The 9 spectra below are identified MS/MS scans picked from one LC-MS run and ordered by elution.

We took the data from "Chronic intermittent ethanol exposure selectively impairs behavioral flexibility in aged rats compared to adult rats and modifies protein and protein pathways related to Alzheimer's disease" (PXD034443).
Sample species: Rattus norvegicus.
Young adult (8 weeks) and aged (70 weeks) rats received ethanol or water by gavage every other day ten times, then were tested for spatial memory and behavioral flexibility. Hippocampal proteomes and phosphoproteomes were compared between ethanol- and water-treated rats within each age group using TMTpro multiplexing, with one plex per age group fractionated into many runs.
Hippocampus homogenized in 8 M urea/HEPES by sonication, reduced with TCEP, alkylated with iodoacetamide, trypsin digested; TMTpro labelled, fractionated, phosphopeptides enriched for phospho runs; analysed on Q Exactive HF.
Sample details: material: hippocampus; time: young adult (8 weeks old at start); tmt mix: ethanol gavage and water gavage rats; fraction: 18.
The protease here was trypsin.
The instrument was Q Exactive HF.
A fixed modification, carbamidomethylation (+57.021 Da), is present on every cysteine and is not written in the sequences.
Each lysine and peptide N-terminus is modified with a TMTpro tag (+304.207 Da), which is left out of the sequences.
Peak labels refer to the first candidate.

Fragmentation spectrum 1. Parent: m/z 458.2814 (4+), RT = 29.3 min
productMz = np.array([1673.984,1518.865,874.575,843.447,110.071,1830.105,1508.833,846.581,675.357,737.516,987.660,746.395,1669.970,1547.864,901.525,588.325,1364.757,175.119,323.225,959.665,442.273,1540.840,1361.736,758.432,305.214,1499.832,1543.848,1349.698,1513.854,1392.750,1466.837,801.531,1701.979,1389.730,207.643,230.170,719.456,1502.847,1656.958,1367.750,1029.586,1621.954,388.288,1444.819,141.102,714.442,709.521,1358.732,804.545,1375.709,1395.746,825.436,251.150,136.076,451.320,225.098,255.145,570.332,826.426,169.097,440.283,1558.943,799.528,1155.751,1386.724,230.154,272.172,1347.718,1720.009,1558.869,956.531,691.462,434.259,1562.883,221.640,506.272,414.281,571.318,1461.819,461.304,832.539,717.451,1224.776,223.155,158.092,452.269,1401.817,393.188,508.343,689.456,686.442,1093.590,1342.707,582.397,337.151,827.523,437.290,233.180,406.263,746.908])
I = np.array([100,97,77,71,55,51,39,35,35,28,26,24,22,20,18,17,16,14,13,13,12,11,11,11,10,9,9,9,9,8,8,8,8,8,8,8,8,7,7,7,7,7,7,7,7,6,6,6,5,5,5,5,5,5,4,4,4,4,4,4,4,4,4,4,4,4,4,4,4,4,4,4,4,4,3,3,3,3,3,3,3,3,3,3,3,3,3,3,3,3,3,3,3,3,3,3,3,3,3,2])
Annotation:
  175.12 y1 +R
  588.33 y4 +HLY
  675.36 y5 +S
  746.40 y6 +A
  843.45 y7 +P
  956.53 y8 +L
  1093.59 y9 +H
  737.52 b1 +K
  874.58 b2 +H
  987.66 b3 +L
  1155.75 b5 +PA
  158.09 y1-NH3
  825.44 y7-H2O
  826.43 y7-NH3
  1224.78 b6-H2O
  709.52 a1
  846.58 a2
  959.67 a3
  1830.11 parent
  393.19 internal-PASH
  506.27 internal-PASHL
  110.07 imm. H
  136.08 imm. Y
  305.21 whole tag
First choice: KHLPASHLYR
ID confidence: 0.99
Other possibilities: none
PTMs: only the fixed ones
Share of listed intensity explained: 42%
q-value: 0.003

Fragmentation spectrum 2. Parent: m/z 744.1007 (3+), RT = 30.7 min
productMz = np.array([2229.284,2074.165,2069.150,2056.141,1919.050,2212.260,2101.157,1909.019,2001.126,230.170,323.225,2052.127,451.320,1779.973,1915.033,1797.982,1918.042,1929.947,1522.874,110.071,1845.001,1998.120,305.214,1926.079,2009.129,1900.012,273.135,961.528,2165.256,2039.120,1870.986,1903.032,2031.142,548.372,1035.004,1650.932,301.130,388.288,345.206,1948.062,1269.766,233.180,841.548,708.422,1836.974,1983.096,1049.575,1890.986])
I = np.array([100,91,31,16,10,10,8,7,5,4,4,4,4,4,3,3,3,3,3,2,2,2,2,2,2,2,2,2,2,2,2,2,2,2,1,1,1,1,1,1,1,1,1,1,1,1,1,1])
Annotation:
  451.32 y1 +K
  708.42 y3 +QE
  1269.77 y5 +KE
  961.53 b5
  1522.87 b7 +KE
  1650.93 b8 +Q
  1779.97 b9 +E
  305.21 whole tag
First choice: ERELEKEQEK
ID confidence: 0.90
Other possibilities: none
PTMs: only the fixed ones
Share of listed intensity explained: 5%
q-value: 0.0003

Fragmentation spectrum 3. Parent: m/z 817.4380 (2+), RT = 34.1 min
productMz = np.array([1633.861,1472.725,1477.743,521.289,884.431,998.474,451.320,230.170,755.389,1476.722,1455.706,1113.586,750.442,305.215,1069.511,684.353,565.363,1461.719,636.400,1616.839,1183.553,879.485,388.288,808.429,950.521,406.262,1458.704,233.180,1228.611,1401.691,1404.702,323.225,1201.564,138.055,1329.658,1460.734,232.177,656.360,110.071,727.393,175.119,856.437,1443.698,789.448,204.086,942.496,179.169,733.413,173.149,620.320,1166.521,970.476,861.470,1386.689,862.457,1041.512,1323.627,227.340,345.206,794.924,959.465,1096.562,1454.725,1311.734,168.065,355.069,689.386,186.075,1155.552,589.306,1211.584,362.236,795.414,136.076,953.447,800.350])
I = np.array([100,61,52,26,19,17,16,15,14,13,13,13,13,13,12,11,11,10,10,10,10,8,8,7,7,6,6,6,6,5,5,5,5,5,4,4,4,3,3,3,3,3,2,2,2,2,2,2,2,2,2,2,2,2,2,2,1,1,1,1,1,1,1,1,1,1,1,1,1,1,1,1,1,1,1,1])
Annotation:
  451.32 y1 +K
  565.36 y2 +N
  636.40 y3 +A
  750.44 y4 +N
  879.49 y5 +E
  950.52 y6 +A
  1113.59 y7 +Y
  1228.61 y8 +D
  406.26 b1 +T
  521.29 b2 +D
  684.35 b3 +Y
  755.39 b4 +A
  884.43 b5 +E
  998.47 b6 +N
  1069.51 b7 +A
  1183.55 b8 +N
  733.41 y4-NH3
  861.47 y5-H2O
  862.46 y5-NH3
  1096.56 y7-NH3
  1211.58 y8-NH3
  1166.52 b8-NH3
  656.36 a3
  727.39 a4
  856.44 a5
  970.48 a6
  1041.51 a7
  1155.55 a8
  808.43 parent-H2O^2
  1633.86 parent
  136.08 imm. Y
  305.22 whole tag
First choice: TDYAENANK
ID confidence: 0.99
Other possibilities: none
PTMs: only the fixed ones
Share of listed intensity explained: 56%
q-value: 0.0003
Source protein: Transmembrane protein with EGF-like and two follistatin-like domains 2 (Tmeff2, A0A8I6GGQ4)
Residues: 245-253
Species: Rattus norvegicus

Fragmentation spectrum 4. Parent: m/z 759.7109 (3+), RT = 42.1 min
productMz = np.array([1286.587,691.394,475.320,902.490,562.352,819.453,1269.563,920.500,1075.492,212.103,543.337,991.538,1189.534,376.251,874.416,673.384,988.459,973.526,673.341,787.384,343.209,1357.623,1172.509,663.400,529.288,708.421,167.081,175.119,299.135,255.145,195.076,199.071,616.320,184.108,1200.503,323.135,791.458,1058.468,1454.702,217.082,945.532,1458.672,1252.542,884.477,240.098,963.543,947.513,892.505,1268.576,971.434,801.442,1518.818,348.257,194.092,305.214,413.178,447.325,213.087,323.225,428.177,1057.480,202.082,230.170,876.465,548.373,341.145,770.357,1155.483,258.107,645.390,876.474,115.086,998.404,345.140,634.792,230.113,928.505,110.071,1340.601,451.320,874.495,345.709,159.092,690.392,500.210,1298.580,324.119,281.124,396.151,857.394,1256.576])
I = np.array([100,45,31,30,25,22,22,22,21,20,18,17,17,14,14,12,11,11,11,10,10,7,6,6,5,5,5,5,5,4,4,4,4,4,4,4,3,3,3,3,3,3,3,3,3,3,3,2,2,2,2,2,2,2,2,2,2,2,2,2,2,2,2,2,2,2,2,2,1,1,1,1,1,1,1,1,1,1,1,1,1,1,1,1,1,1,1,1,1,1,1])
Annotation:
  175.12 y1 +R
  343.21 y3 +AP
  529.29 y4 +W
  616.32 y5 +S
  673.34 y6 +G
  787.38 y7 +N
  874.42 y8 +S
  988.46 y9 +N
  1075.49 y10 +S
  1189.53 y11 +N
  1286.59 y12 +P
  1357.62 y13 +A
  1458.67 y14 +T
  376.25 b1 +A
  475.32 b2 +V
  562.35 b3 +S
  691.39 b4 +E
  819.45 b5 +Q
  920.50 b6 +T
  991.54 b7 +A
  255.15 y2-NH3
  770.36 y7-NH3
  857.39 y8-NH3
  971.43 y9-NH3
  1057.48 y10-H2O
  1058.47 y10-NH3
  1172.51 y11-NH3
  1268.58 y12-H2O
  1269.56 y12-NH3
  634.79 y12-H2O^2
  1340.60 y13-NH3
  673.38 b4-H2O
  801.44 b5-H2O
  902.49 b6-H2O
  973.53 b7-H2O
  348.26 a1
  447.33 a2
  663.40 a4
  791.46 a5
  892.51 a6
  963.54 a7
  184.11 internal-PN-CO
  199.07 internal-SE-H2O
  202.08 internal-NS
  212.10 internal-PN
  217.08 internal-SE
  230.11 internal-QT
  240.10 internal-EQ-H2O
  258.11 internal-EQ
  281.12 internal-PNS-H2O
  299.14 internal-PNS
  345.14 internal-SEQ
  413.18 internal-PNSN
  500.21 internal-PNSNS
  159.09 imm. W
  305.21 whole tag
First choice: AVSEQTAPNSNSNGSWAPR
ID confidence: 0.99
Other possibilities: none
PTMs: only the fixed ones
Share of listed intensity explained: 87%
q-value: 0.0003

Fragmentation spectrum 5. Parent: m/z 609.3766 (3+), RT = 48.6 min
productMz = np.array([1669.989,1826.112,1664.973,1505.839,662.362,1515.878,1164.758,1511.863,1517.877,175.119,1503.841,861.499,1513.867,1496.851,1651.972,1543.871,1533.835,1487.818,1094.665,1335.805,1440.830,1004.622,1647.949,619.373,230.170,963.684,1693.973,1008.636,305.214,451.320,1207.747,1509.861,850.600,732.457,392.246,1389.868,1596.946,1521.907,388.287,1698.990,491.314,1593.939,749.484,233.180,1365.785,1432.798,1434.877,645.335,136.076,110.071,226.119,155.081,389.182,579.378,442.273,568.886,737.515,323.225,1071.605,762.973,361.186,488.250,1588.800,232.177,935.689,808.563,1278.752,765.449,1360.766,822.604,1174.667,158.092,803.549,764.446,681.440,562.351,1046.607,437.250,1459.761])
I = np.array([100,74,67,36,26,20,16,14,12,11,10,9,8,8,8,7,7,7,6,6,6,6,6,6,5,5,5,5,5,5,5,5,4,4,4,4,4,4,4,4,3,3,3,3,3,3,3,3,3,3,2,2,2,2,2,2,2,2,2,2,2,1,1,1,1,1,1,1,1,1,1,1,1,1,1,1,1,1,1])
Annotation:
  175.12 y1 +R
  437.25 y3 +YV
  662.36 y6 +PGA
  1094.67 y7 +K
  1207.75 y8 +L
  1335.81 y9 +Q
  1434.88 y10 +V
  392.25 b1 +S
  491.31 b2 +V
  619.37 b3 +Q
  732.46 b4 +L
  1164.76 b5 +K
  1389.87 b8 +PGA
  158.09 y1-NH3
  645.34 y6-NH3
  1826.11 parent
  136.08 imm. Y
  305.21 whole tag
First choice: SVQLKPGAYVR
ID confidence: 0.99
Other possibilities: none
PTMs: only the fixed ones
Share of listed intensity explained: 29%
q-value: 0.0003
Source protein: F-box only protein 7 (Fbxo7, Q68FS3)
Residues: 276-286
Species: Rattus norvegicus

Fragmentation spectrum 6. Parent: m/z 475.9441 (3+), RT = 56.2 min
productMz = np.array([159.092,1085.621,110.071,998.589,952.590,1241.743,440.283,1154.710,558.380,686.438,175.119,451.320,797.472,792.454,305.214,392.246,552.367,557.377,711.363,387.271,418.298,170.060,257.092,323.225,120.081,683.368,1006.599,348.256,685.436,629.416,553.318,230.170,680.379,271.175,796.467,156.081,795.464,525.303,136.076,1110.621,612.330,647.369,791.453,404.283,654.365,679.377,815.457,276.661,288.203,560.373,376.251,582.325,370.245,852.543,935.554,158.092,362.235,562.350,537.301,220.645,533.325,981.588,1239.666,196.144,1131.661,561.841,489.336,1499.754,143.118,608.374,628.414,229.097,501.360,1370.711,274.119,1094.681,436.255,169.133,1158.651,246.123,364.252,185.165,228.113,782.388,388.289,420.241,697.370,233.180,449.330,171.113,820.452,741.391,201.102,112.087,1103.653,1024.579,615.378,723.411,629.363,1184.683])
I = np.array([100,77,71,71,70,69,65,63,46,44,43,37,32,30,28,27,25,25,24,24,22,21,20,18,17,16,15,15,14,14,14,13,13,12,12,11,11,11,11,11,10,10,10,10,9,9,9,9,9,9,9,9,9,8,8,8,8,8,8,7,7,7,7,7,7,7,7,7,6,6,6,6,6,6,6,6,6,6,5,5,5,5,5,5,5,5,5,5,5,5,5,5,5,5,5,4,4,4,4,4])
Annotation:
  175.12 y1 +R
  288.20 y2 +L
  387.27 y3 +V
  557.38 y5 +GI
  628.41 y6 +A
  685.44 y7 +G
  741.39 b3 +WSY
  158.09 y1-NH3
  271.18 y2-NH3
  370.25 y3-NH3
  112.09 imm. R-NH3
  136.08 imm. Y
  159.09 imm. W
  305.21 whole tag
First choice: WSYGAGIVLR
ID confidence: 0.98
Other possibilities: none
PTMs: only the fixed ones
Share of listed intensity explained: 18%
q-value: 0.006
Source protein: Sorting and assembly machinery component 50 homolog (Samm50, Q6AXV4)
Residues: 424-433
Species: Rattus norvegicus

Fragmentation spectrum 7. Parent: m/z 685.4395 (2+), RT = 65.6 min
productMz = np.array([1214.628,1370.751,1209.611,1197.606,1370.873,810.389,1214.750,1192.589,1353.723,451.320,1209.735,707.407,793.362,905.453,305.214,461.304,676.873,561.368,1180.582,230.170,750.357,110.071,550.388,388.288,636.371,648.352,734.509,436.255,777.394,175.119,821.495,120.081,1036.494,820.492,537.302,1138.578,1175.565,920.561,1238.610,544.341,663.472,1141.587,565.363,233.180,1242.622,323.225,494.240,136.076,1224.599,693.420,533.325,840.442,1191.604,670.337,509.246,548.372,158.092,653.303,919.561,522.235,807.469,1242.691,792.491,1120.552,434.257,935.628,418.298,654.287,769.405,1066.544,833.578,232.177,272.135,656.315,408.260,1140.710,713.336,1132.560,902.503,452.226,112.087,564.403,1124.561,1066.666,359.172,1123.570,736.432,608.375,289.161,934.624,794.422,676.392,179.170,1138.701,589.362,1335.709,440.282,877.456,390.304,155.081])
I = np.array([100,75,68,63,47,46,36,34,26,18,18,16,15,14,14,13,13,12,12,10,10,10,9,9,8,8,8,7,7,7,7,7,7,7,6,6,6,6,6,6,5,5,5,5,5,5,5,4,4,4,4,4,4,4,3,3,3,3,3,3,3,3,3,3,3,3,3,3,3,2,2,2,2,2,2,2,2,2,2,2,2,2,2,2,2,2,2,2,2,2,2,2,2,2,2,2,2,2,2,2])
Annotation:
  451.32 y1 +K
  550.39 y2 +V
  663.47 y3 +I
  734.51 y4 +A
  833.58 y5 +V
  934.62 y6 +T
  436.26 b1 +M
  537.30 b2 +T
  636.37 b3 +V
  707.41 b4 +A
  820.49 b5 +I
  919.56 b6 +V
  408.26 a1
  608.38 a3
  305.21 whole tag
First choice: MTVAIVK
ID confidence: 0.90
Other possibilities: none
PTMs: only the fixed ones
Share of listed intensity explained: 11%
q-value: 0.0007
Source protein: Dual specificity mitogen-activated protein kinase kinase 7 (Map2k7, Q4KSH7)
Residues: 222-228
Species: Rattus norvegicus

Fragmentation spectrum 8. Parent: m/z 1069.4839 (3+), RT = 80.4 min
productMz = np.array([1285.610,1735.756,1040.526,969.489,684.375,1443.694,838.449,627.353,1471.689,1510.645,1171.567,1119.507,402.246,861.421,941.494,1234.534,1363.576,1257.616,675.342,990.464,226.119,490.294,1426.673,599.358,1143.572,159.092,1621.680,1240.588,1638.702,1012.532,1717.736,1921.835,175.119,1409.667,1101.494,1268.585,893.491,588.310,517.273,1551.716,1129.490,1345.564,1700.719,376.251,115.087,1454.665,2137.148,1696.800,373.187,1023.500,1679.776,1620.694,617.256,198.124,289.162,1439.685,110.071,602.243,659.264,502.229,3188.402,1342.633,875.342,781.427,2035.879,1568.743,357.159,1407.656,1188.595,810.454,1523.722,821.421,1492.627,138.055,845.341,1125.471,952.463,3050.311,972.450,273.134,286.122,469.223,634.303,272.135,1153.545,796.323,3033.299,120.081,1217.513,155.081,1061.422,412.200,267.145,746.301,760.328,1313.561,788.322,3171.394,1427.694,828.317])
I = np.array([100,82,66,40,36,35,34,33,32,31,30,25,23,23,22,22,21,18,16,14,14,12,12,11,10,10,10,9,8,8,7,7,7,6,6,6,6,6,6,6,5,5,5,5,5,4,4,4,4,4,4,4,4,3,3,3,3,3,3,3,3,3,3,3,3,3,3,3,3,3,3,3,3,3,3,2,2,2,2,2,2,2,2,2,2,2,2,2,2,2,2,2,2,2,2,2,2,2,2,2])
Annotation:
  175.12 y1 +R
  289.16 y2 +N
  402.25 y3 +L
  517.27 y4 +D
  588.31 y5 +A
  675.34 y6 +S
  861.42 y7 +W
  990.46 y8 +E
  1119.51 y9 +E
  1234.53 y10 +D
  1363.58 y11 +E
  1510.65 y12 +F
  1638.70 y13 +Q
  1735.76 y14 +P
  1921.84 y15 +W
  2035.88 y16 +N
  376.25 b1 +A
  490.29 b2 +N
  627.35 b3 +H
  684.38 b4 +G
  781.43 b5 +P
  838.45 b6 +G
  969.49 b7 +M
  1040.53 b8 +A
  1171.57 b9 +M
  1285.61 b10 +N
  1471.69 b11 +W
  1568.74 b12 +P
  1696.80 b13 +Q
  272.14 y2-NH3
  972.45 y8-H2O
  1101.49 y9-H2O
  1217.51 y10-NH3
  1492.63 y12-H2O
  1620.69 y13-H2O
  1621.68 y13-NH3
  1717.74 y14-H2O
  821.42 b6-NH3
  952.46 b7-NH3
  1023.50 b8-NH3
  1268.59 b10-NH3
  634.30 b10-H2O^2
  1454.67 b11-NH3
  1551.72 b12-NH3
  1679.78 b13-NH3
  599.36 a3
  810.45 a6
  941.49 a7
  1012.53 a8
  1143.57 a9
  1257.62 a10
  1443.69 a11
  155.08 internal-GP
  198.12 internal-PQ-CO
  226.12 internal-PQ
  286.12 internal-PGM
  357.16 internal-PGMA
  373.19 internal-PQF
  412.20 internal-WPQ
  502.23 internal-PQFE
  602.24 internal-PGMAMN
  617.26 internal-PQFED
  746.30 internal-PQFEDE
  110.07 imm. H
  120.08 imm. F
  159.09 imm. W
First choice: ANHGPGMAMNWPQFEDEEWSADLNR
ID confidence: 0.99
Other possibilities: none
PTMs: only the fixed ones
Share of listed intensity explained: 89%
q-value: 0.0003
Source protein: Protein kinase C and casein kinase substrate in neurons 2 protein (Pacsin2, Q9QY17)
Residues: 288-312
Species: Rattus norvegicus

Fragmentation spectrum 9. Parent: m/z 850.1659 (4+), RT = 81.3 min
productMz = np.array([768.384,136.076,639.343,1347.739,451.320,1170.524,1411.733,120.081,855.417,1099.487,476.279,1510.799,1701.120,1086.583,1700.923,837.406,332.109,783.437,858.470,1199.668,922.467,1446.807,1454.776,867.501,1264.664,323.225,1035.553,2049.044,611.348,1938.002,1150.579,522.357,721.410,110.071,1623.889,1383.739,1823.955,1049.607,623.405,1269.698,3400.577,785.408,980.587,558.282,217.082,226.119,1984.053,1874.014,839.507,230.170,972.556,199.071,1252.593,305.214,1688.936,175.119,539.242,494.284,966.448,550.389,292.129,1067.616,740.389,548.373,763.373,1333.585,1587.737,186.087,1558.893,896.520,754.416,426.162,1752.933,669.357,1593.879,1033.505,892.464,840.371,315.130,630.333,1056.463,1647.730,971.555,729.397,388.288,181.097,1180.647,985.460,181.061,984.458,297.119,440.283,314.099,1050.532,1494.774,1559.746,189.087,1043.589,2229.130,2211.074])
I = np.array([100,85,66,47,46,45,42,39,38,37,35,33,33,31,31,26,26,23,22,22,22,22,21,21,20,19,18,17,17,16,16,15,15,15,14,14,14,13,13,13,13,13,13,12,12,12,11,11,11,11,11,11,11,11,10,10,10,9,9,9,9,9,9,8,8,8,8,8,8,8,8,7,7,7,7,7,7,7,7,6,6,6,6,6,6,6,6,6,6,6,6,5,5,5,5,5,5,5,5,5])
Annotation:
  175.12 y1 +R
  558.28 y4 +HVM(ox)
  785.41 y6 +NI
  922.47 y7 +H
  1035.55 y8 +I
  1150.58 y9 +D
  476.28 b3 +GGG
  639.34 b4 +Y
  768.38 b5 +E
  855.42 b6 +S
  984.46 b7 +E
  1099.49 b8 +D
  1170.52 b9 +A
  1333.59 b10 +Y
  494.28 y4-CH4SO
  721.41 y6-CH4SO
  858.47 y7-CH4SO
  971.56 y8-CH4SO
  1086.58 y9-CH4SO
  1199.67 y10-CH4SO
  1558.89 y13-CH4SO
  837.41 b6-H2O
  966.45 b7-H2O
  611.35 a4
  740.39 a5
  297.12 internal-NAE-H2O
  314.10 internal-SED-H2O
  315.13 internal-NAE
  332.11 internal-SED
  110.07 imm. H
  120.08 imm. F
  136.08 imm. Y
  305.21 whole tag
  985.46 b7 isotope
First choice: GGGYESEDAYQNAELVFLDIHNIHVM(ox)R
ID confidence: 0.99
Other possibilities: none
PTMs: oxidation on M26
Share of listed intensity explained: 49%
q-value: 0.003
Source protein: Phosphatidylinositol-3,5-bisphosphate 3-phosphatase MTMR2 (Mtmr2, A6JN73)
Residues: 334-360
Species: Rattus norvegicus